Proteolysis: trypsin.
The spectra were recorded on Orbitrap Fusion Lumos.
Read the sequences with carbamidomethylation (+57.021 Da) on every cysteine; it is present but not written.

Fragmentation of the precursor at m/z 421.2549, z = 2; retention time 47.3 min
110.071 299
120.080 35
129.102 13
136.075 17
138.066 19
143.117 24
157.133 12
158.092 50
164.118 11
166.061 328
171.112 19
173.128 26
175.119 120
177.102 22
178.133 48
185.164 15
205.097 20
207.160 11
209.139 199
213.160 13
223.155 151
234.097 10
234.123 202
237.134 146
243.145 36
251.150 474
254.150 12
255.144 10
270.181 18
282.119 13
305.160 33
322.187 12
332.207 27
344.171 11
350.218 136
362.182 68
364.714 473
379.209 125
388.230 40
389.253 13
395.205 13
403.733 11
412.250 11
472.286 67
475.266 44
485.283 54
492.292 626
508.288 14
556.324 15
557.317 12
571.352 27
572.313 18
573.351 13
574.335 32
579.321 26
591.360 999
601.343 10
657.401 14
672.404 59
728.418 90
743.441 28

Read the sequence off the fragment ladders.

Precursor: m/z 421.2549; charge: 2+; neutral mass: 840.495 Da.

y series, read from the C-terminus, starting from water plus a proton (19.018):
y1 175.119: +156.101 = R
y2 322.187: +147.068 = F
y3 379.209: +57.022 = G
y4 492.292: +113.083 = L/I
y5 591.360: +99.068 = V
y6 728.418: +137.058 = H
Step from the last y ion to MH+: 113.08 = L/I

From a start of one proton (1.007), the b ions read from the N-terminal end:
b2 251.150: +250.143 = maybe H + L/I; order not shown
b3 350.218: +99.068 = V

The peptide assignment is IHVLGFR, for which the calculated mass is 840.497 Da. These steps cannot tell L from I.

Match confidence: 0.99
Ions assigned: 591.360 y5, 492.292 y4, 251.150 b2, 364.714 y6++, 110.071 imm(H), 209.139 HV-CO internal, 223.155 a2, 237.134 HV internal, 350.218 b3, 379.209 y3, 175.119 y1, 728.418 y6, 362.182 y3-NH3, 158.092 y1-NH3, 475.266 y4-NH3, 120.080 imm(F), 305.160 y2-NH3, 574.335 y5-NH3, 332.207 b3-H2O, 143.117 LG-CO internal, 177.102 GF-CO internal, 205.097 GF internal, 171.112 LG internal, 270.181 VLG internal, 185.164 VL-CO internal, 213.160 VL internal, 322.187 y2, 412.250 p-H2O++